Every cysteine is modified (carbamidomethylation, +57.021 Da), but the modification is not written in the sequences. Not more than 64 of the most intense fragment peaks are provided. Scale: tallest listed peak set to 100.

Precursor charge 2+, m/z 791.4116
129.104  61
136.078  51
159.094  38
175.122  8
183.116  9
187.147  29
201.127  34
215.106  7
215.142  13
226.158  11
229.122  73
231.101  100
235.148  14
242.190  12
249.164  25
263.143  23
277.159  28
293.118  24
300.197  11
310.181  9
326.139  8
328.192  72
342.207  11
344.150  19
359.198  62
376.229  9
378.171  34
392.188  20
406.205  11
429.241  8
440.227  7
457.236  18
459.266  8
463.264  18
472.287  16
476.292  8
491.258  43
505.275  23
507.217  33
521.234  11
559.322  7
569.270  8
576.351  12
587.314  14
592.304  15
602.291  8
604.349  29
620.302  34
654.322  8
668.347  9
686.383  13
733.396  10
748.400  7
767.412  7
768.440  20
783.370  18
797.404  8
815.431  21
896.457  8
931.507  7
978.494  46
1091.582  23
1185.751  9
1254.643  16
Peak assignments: 231.101 y2, 229.122 b2, 328.192 b3, 359.198 y3, 136.078 imm(Y), 978.494 y8, 491.258 b4, 378.171 int(DVY), 201.127 a2, 507.217 int(YEVD), 604.349 b5, 277.159 int(YL), 249.164 int(YL-CO), 293.118 int(YE), 505.275 int(LYEV), 1091.582 y9, 263.143 int(VY), 815.431 y7, 392.188 int(YEV), 344.150 int(EVD), 457.236 int(EVDI), 463.264 a4, 1254.643 y10, 472.287 y4, 235.148 int(VY-CO), 587.314 y5, 686.383 y6, 242.190 int(IK), 576.351 a5, 300.197 a3, 226.158 int(KP), 406.205 int(LYE), 376.229 int(VYL), 310.181 b3-H2O, 896.457 b7, 326.139 int(EVD-H2O), 569.270 int(YLYE), 440.227 int(YLY), 767.412 b6, 215.106 int(DV)
First choice: IDVYLYEVDIKPD
Est. probability: 99%
Precursor mass error: +7.1 ppm | Source protein: Protein argonaute-3 (AGO3, Q9H9G7) | Measured neutral mass: 1580.809 Da | Stretches of unproven order: I1-D2, P12-D13

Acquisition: This one is from Homo sapiens. The fragments were produced by HCD.